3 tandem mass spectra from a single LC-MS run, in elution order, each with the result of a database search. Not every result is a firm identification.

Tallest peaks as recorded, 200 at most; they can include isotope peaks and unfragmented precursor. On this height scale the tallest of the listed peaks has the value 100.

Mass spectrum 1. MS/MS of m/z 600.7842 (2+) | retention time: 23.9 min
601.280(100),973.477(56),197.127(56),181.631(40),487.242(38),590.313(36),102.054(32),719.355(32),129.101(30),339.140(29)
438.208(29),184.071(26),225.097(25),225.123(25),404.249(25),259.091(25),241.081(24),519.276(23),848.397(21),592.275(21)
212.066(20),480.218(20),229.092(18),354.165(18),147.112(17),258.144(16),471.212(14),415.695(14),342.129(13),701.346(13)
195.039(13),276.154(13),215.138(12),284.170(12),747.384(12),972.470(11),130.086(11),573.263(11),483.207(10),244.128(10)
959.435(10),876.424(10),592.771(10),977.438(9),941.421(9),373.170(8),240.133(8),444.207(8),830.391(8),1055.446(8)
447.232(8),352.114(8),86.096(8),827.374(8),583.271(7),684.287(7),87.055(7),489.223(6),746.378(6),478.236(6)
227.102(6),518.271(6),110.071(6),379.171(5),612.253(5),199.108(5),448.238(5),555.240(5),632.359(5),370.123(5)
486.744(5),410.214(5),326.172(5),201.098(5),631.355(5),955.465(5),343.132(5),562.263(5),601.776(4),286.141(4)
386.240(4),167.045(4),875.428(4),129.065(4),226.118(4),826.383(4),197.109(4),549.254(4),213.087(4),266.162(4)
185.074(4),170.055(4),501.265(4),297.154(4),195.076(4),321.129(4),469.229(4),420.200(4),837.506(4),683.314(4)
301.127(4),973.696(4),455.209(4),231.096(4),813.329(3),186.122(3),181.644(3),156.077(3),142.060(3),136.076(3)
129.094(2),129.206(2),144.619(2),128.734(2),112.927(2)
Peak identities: 147.112 -> y1 +K, 284.170 -> y2 +H, 447.232 -> y3 +Y, 518.271 -> y4 +A, 631.355 -> y5 +I, 746.378 -> y6 +D, 875.428 -> y7 +E, 438.208 -> y7^2+, 972.470 -> y8 +P, 486.744 -> y8^2+, 229.092 -> b2 +NN, 129.101 -> y1-H2O, 130.086 -> y1-NH3, 266.162 -> y2-H2O, 212.066 -> b2-NH3, 87.055 -> a1, 201.098 -> a2, 592.275 -> precursor-NH3^2+, 86.096 -> Imm-L/I, 102.054 -> Imm-E, 110.071 -> Imm-H, 136.076 -> Imm-Y, 592.771 -> precursor-NH3^2+ M+1
Possible sequences:
- NNPEDIAYHK (very high)
Theoretical neutral mass: 1199.5571 Da
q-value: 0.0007
From protein: Protein STRICTOSIDINE SYNTHASE-LIKE 4 (SSL4, Q9SD07)

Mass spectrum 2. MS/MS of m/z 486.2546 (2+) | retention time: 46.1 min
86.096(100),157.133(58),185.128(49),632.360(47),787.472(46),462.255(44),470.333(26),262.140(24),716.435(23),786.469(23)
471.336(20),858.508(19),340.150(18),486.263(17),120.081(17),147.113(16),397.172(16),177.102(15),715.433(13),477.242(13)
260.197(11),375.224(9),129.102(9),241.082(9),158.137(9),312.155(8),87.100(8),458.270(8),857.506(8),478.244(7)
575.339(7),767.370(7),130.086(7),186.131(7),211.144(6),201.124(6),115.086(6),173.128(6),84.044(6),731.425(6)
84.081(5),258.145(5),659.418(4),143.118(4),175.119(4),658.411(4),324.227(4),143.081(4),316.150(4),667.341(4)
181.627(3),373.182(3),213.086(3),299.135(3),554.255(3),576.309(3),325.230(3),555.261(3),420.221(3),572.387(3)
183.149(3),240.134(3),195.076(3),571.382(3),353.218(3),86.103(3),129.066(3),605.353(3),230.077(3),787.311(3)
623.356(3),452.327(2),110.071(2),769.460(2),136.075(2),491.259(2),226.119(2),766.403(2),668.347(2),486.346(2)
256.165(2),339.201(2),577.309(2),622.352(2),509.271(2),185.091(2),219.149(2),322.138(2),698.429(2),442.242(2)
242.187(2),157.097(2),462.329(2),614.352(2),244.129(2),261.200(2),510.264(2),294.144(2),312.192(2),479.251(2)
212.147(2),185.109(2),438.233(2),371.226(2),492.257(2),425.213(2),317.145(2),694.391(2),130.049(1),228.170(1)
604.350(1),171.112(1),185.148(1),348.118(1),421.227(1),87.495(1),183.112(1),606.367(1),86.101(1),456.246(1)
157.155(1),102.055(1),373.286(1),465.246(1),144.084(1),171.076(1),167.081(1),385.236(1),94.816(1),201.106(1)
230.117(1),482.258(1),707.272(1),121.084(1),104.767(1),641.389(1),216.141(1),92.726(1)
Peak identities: 147.113 -> y1 +K, 262.140 -> y2 +D, 375.224 -> y3 +L, 462.255 -> y4 +S, 575.339 -> y5 +L, 632.360 -> y6 +G, 731.425 -> y7 +V, 241.082 -> b2 +EE(-18.01), 340.150 -> b3 +V, 397.172 -> b4 +G, 129.102 -> y1-H2O, 130.086 -> y1-NH3, 244.129 -> y2-H2O, 614.352 -> y6-H2O, 322.138 -> b3-H2O, 102.055 -> a1, 213.086 -> a2, 312.155 -> a3, 240.134 -> int(GLS-H2O), 258.145 -> int(GLS), 316.150 -> int(SLD), 371.226 -> int(GLSL), 84.044 -> Imm-E-H2O, 84.081 -> Imm-K-NH3, 86.096 -> Imm-L/I, 87.100 -> Imm-L/I M+1
Possible sequences:
- EE(-18.01)VGLSLDK (low)
- E(-18.01)EVGLSLDK (very low)
Too few site-determining ions to place the modification firmly.

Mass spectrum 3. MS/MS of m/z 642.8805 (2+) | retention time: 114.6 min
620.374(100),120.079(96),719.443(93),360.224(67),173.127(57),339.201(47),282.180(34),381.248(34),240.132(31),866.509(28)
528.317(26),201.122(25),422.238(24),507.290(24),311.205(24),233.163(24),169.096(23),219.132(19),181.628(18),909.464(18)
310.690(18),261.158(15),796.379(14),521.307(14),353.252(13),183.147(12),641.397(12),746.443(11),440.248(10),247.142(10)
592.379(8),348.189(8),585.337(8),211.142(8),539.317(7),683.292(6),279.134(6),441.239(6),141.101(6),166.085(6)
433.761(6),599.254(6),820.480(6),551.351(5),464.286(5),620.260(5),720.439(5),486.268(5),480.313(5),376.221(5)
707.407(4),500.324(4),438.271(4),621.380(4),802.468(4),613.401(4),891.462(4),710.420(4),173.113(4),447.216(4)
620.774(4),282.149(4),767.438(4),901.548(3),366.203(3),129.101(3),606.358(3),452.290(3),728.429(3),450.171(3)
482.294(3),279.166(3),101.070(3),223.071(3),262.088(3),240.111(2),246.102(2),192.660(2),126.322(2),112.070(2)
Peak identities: 219.132 -> y2 +LS, 366.203 -> y3 +F, 746.443 -> y7, 201.122 -> b2 +TV, 440.248 -> b5 +PAA, 539.317 -> b6 +V, 707.407 -> b8 +PA, 820.480 -> b9 +I, 348.189 -> y3-H2O, 728.429 -> y7-H2O, 422.238 -> b5-H2O, 521.307 -> b6-H2O, 802.468 -> b9-H2O, 901.548 -> b10-H2O, 173.127 -> a2, 240.132 -> int(PAA), 282.180 -> int(PAI), 339.201 -> int(VPAA), 360.224 -> int(IVF), 381.248 -> int(VPAI), 507.290 -> int(PAAVPA), 528.317 -> int(PAIVF), 641.397 -> int(PAIVFL), 120.079 -> Imm-F
Possible sequences:
- TVPAAVPAIVFLS (very high)
Theoretical neutral mass: 1283.7489 Da
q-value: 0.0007

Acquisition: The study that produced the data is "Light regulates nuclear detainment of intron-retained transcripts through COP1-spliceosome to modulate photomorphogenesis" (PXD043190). Species: Arabidopsis thaliana. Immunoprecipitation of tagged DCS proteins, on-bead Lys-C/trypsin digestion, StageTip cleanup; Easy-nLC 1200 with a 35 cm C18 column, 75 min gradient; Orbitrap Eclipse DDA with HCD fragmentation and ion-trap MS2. Experimental condition: genotype: DCS2 overexpression (YFP tag); treatment: immunoprecipitation bait DCS2 (YFP tag). Digestion of the proteins employed trypsin. How were the ions fragmented? By HCD.